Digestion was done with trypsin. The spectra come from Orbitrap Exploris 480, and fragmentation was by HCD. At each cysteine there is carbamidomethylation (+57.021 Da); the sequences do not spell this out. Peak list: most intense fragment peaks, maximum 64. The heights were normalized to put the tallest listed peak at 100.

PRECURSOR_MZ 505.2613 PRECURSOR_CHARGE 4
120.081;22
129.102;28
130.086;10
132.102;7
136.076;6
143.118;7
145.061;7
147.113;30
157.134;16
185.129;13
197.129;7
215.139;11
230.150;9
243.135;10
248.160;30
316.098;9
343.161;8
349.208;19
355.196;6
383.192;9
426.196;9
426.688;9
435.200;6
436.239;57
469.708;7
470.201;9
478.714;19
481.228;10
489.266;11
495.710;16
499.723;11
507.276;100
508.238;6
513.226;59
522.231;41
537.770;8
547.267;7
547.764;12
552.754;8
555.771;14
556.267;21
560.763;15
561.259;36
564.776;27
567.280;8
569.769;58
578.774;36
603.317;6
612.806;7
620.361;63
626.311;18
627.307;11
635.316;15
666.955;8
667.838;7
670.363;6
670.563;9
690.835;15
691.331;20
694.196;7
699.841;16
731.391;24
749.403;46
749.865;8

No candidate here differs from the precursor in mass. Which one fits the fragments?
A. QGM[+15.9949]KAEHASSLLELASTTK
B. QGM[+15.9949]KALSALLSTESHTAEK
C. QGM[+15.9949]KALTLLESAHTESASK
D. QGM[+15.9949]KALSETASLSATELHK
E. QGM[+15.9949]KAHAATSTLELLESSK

Option: A; peptide: QGM[+15.9949]KAEHASSLLELASTTK.

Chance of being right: 0.99
Peak annotations: 147.113 = y1, 248.160 = y2, 349.208 = y3, 436.239 = y4, 507.276 = y5, 620.361 = y6, 749.403 = y7, 435.200 = b8²⁺, 478.714 = b9²⁺, 522.231 = b10²⁺, 578.774 = b11²⁺, 635.316 = b12²⁺, 699.841 = b13²⁺, 129.102 = y1-H2O, 130.086 = y1-NH3, 230.150 = y2-H2O, 489.266 = y5-H2O, 731.391 = y7-H2O, 670.363 = y13-H2O²⁺, 316.098 = b3-NH3, 426.196 = b8-H2O²⁺, 426.688 = b8-NH3²⁺, 469.708 = b9-H2O²⁺, 470.201 = b9-NH3²⁺, 513.226 = b10-H2O²⁺, 569.769 = b11-H2O²⁺, 626.311 = b12-H2O²⁺, 690.835 = b13-H2O²⁺, 157.134 = internal-LA-CO, 185.129 = internal-LA, 215.139 = internal-LE-CO, 243.135 = internal-LE, 691.331 = b13-H2O²⁺ iso1